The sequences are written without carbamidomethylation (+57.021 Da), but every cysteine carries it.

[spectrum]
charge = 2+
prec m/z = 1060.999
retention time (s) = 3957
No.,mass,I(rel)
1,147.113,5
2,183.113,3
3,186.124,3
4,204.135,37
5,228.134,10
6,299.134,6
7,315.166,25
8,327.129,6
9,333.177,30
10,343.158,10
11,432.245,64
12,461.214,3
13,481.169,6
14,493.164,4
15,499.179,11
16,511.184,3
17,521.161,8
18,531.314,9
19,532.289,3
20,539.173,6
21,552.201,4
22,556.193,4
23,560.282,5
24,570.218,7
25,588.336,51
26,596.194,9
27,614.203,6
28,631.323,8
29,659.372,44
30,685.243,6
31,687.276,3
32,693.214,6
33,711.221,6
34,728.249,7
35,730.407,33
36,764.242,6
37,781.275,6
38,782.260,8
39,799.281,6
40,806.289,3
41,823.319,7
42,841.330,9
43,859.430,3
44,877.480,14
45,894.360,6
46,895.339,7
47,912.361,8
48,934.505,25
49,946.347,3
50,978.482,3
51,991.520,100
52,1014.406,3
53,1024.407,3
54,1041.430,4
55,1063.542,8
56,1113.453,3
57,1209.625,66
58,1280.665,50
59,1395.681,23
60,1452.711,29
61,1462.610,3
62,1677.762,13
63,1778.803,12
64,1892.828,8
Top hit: INDTN[-17.0265]GAGDAFAGGFAAGVVEGK - 70%
Peak annotations: 147.113 [y(1)], 186.124 [y(2)-H2O], 204.135 [y(2)], 228.134 [b(2)], 315.166 [a(3)], 327.129 [int(TN[-17.0265]GA)], 333.177 [y(3)], 343.158 [b(3)], 432.245 [y(4)], 531.314 [y(5)], 588.336 [y(6)], 659.372 [y(7)], 730.407 [y(8)], 823.319 [b(9)-H2O], 841.330 [b(9)], 877.480 [y(9)], 894.360 [b(10)-H2O], 895.339 [b(10)-NH3], 912.361 [b(10)], 934.505 [y(10)], 991.520 [y(11)], 1041.430 [b(11)-H2O], 1113.453 [b(12)-NH3], 1209.625 [y(13)], 1280.665 [y(14)], 1395.681 [y(15)], 1452.711 [y(16)], 1462.610 [b(16)]

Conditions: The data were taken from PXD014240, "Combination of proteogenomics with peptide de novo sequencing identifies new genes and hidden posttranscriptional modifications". The material is from Sordaria macrospora. The digest was prepared with trypsin.